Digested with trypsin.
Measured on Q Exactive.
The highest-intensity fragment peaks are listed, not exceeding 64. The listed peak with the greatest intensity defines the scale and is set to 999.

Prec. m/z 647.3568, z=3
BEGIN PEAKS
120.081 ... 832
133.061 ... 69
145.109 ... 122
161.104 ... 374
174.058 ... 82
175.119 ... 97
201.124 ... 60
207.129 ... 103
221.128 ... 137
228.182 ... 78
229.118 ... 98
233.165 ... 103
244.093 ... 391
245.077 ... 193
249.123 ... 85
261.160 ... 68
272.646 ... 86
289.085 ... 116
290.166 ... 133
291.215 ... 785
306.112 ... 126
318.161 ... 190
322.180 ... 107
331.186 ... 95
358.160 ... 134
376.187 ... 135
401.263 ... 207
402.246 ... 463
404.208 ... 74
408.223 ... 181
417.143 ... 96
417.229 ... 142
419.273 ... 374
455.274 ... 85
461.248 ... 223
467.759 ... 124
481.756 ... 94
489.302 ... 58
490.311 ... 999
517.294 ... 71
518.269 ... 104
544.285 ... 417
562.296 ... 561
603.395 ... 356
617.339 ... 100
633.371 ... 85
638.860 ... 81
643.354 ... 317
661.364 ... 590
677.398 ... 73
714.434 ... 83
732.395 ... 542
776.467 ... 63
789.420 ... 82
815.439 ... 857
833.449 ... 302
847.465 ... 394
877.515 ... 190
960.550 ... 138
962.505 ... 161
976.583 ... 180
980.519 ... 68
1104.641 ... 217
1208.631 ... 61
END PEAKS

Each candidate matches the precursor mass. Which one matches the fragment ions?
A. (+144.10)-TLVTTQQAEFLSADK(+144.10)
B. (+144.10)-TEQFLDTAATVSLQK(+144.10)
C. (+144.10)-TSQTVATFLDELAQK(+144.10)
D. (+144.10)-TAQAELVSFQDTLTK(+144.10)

Option C. Matched b and y ions by option: 2 for A, 2 for B, 13 for C and 1 for D.

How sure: 99%
Interpreted peaks: F immonium at 120.081; tag ion at 145.109; internal TV at 201.124; internal TF-CO at 221.128; internal LD at 229.118; internal FL-CO at 233.165; internal DE at 245.077; internal TF at 249.123; internal FL at 261.160; y1 at 291.215; internal LDE at 358.160; internal FLD at 376.187; y2-H2O at 401.263; y2-NH3 at 402.246; y2 at 419.273; b3 at 461.248; y3 at 490.311; b4-H2O at 544.285; b4 at 562.296; y4 at 603.395; a5 at 633.371; b5-H2O at 643.354; b5 at 661.364; y5-H2O at 714.434; b6 at 732.395; b7-H2O at 815.439; b7 at 833.449; y6 at 847.465; y7 at 960.550; b8-H2O at 962.505; b8 at 980.519; b10 at 1208.631